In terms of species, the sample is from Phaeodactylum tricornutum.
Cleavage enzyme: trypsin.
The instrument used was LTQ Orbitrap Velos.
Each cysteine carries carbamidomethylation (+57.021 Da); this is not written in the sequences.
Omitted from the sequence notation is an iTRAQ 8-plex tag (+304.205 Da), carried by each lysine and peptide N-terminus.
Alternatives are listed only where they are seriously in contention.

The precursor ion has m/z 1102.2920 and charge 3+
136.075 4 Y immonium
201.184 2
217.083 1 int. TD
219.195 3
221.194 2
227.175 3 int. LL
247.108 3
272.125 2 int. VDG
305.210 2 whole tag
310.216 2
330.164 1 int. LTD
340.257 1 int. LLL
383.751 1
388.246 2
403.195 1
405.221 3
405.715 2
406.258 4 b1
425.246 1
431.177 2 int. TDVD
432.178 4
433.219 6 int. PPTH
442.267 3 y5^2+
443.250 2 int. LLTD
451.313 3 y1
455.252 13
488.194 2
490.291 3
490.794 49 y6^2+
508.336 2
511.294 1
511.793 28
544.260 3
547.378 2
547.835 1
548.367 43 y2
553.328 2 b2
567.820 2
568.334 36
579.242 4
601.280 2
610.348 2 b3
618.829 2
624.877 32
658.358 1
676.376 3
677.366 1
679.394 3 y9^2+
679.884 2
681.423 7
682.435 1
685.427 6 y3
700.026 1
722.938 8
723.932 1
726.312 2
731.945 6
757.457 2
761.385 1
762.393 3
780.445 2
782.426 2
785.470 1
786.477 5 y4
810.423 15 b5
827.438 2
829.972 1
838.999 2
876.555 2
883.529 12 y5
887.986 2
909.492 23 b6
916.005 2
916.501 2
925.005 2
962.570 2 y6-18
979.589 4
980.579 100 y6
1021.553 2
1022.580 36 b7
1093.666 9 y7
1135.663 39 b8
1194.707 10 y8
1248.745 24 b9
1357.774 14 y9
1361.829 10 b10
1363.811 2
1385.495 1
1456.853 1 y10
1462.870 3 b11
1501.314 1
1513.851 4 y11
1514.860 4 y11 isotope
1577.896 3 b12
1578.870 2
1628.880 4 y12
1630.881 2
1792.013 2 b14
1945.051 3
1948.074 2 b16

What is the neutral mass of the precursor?
The m/z less the proton mass (1.00728), all multiplied by 3, is 3303.854 Da.

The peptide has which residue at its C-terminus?
Residue: lysine (K).

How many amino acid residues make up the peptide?
The peptide has 25 residues.

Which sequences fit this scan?
1) TFGAEVLLLLTDVDGVYTLPPTHPK [secure, 99%]